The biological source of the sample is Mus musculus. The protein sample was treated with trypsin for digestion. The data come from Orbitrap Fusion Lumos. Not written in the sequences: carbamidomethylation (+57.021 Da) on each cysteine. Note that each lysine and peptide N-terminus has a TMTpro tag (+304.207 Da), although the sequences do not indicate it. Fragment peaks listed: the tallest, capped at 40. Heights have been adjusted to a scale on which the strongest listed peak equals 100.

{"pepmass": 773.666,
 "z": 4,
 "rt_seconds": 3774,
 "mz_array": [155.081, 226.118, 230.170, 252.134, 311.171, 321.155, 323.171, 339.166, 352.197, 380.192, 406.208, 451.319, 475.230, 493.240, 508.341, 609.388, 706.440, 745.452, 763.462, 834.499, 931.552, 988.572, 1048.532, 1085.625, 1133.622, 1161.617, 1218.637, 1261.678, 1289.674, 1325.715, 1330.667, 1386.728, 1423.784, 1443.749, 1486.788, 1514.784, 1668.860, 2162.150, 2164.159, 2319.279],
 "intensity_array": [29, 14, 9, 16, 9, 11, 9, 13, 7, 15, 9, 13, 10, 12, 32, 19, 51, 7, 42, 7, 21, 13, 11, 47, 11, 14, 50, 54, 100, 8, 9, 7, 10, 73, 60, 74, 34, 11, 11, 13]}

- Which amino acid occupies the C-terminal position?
  That is lysine (K).

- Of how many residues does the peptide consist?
  29 residues long.

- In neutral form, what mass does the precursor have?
  3090.635 Da, where the mass equals 4 times (m/z − 1.00728).

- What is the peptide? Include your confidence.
  GDRGETGALGAPGAPGPPGSPGPAGPTGK 99%

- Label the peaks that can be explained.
  internal-PG 155.08, internal-GAP 226.12, internal-PGP 252.13, internal-PGAP 323.17, internal-PPGS 339.17, internal-PGAPG 380.19, internal-PGPPG 406.21, y1 451.32, internal-PGPPGS 493.24, y2 508.34, y3 609.39, y4 706.44, y5-H2O 745.45, y5 763.46, y6 834.50, y7 931.55, y8 988.57, b8 1048.53, y9 1085.63, a9 1133.62, b9 1161.62, b10 1218.64, a11 1261.68, b11 1289.67, b12 1386.73, y13 1423.78, b13 1443.75, a14 1486.79, b14 1514.78, b16 1668.86

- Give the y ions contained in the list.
  y1, y2, y3, y4, y5, y6, y7, y8, y9 and y13.